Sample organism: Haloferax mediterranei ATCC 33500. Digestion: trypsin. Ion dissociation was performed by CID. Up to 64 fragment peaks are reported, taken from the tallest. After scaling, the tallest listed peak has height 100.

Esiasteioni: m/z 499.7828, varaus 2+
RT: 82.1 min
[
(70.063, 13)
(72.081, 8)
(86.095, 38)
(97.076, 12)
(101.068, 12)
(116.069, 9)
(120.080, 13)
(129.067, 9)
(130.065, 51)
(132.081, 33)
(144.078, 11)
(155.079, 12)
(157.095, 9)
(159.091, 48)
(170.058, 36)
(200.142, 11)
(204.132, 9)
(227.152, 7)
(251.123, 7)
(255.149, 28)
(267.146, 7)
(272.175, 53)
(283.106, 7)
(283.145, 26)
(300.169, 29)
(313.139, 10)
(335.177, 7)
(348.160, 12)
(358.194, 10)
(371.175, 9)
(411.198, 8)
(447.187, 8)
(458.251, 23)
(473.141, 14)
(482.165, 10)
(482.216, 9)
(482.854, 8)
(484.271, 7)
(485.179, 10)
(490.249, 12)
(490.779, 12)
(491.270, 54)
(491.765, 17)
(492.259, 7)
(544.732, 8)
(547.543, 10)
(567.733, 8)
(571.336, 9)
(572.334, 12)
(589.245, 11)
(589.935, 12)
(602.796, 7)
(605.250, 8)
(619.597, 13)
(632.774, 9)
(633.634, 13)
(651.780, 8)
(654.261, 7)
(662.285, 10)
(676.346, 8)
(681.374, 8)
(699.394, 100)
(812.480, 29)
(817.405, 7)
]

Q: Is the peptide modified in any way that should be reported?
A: No reportable modification.

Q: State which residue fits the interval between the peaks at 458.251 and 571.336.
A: For a gap of 113.085, the match is leucine or isoleucine (L/I), with residue mass 113.084.

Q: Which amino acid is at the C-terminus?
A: Arginine, i.e. R.

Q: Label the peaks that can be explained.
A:
70.06	imm(P)
86.10	imm(L/I)
159.09	imm(W)
272.18	a2
300.17	b2
458.25	y3
490.78	parent-H2O²⁺
491.27	parent-NH3²⁺
571.34	y4
699.39	y6
812.48	y7

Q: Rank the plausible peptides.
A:
- WLGALPWR (prob. 0.95)

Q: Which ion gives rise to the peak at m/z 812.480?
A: The annotation at m/z 812.480 is y7, which stands for the last 7 residues (LGALPWR), charge 1+.

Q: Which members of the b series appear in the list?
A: b2.

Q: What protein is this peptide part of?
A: B(O/a)3-type cytochrome-c oxidase subunit 1 (cbaA, I3R353), residues 336 to 343.